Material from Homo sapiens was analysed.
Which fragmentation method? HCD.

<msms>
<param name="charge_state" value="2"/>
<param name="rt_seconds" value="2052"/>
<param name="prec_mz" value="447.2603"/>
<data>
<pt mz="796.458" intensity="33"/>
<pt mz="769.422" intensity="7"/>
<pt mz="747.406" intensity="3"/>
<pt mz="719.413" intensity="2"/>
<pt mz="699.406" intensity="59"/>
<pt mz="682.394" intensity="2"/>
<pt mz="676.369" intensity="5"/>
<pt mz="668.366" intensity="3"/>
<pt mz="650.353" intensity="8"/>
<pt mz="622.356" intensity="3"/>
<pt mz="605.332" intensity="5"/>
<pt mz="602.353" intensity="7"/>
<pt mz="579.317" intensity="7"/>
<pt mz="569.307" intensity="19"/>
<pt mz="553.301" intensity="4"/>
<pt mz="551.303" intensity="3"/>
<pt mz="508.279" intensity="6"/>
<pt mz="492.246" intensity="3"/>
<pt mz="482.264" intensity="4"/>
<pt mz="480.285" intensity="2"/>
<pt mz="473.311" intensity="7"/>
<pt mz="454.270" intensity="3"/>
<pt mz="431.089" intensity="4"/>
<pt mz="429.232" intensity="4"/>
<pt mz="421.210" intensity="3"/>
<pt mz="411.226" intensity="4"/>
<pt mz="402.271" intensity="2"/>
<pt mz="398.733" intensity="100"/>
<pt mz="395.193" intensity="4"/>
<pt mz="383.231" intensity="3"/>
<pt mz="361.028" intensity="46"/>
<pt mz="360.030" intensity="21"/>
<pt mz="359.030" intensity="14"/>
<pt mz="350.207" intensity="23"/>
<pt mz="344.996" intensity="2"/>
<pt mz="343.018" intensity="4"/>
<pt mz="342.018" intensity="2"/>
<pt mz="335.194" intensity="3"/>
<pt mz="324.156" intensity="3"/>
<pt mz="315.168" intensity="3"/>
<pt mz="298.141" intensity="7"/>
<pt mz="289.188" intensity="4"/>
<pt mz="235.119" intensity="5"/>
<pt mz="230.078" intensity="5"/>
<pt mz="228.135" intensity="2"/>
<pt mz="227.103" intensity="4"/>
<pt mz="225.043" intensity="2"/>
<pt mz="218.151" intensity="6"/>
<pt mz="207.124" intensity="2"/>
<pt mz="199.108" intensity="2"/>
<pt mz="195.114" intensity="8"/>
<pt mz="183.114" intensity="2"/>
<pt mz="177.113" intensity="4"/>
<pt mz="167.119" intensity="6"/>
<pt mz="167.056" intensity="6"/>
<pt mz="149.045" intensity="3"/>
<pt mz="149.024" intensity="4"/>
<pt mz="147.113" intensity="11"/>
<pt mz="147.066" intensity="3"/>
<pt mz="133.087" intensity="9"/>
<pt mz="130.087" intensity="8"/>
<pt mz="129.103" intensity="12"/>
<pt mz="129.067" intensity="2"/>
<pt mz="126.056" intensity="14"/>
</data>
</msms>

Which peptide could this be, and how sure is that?
PPPEALAAK (confident, 99%)

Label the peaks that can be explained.
129.10 = y1-18; 130.09 = y1-17; 147.11 = y1; 167.12 = a2; 195.11 = b2; 199.11 = int. PE-28; 218.15 = y2; 227.10 = int. PE; 289.19 = y3; 298.14 = int. PEA; 324.16 = int. PPE; 350.21 = y7^2; 395.19 = int. PPEA; 398.73 = y8^2; 402.27 = y4; 411.23 = int. PEAL; 421.21 = b4; 473.31 = y5; 482.26 = int. PEALA; 492.25 = b5; 508.28 = int. PPEAL; 553.30 = int. PEALAA; 579.32 = int. PPEALA; 602.35 = y6; 605.33 = b6; 676.37 = b7; 699.41 = y7; 719.41 = a8; 747.41 = b8; 796.46 = y8

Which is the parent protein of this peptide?
Secretoglobin family 1D member 4 (SCGB1D4, Q6XE38), residues 51 to 59.